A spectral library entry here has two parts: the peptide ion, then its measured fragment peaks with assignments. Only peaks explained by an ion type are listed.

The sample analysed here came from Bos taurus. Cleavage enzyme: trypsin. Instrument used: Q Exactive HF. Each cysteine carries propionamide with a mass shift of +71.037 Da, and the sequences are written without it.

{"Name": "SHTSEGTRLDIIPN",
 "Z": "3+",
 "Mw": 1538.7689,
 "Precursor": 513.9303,
 "mz": [230.1134, 542.7543, 225.0980, 599.2953, 533.7491, 213.0866, 1084.5020, 590.2907, 1197.5850, 133.0607, 326.1453, 646.8326, 655.8350, 110.0714, 197.1028, 212.1031, 308.1355, 428.6974, 207.0874, 542.2202],
 "RelativeIntensity": [100, 48, 38, 22, 19, 17, 13, 12, 10, 10, 7, 4, 3, 3, 3, 2, 2, 2, 1, 1],
 "ion": ["y2", "b10 2+", "b2", "b11 2+", "b10-H2O 2+", "y2-NH3", "b10", "b11-H2O 2+", "b11", "y1", "b3", "b12-H2O 2+", "b12 2+", "immonium H", "a2", "y2-H2O", "b3-H2O", "b8 2+", "b2-H2O", "b5"]}
Reliability: 99%